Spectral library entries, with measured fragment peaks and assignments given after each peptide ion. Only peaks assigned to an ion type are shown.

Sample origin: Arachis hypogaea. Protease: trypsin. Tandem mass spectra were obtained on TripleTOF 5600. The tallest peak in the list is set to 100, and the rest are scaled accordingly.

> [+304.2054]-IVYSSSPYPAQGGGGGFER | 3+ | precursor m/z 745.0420
136.078 : 88 Imm-Y;
175.120 : 61 y1;
418.290 : 100 b1;
517.365 : 56 b2;
680.441 : 33 b3;
690.323 : 24 y14^2;
749.438 : 29 b4-H2O;
767.473 : 35 b4;
836.473 : 25 b5-H2O;
864.391 : 31 y9;
923.519 : 30 b6-H2O;
935.426 : 55 y10;
941.513 : 38 b6;
1032.465 : 74 y11
Confidence: high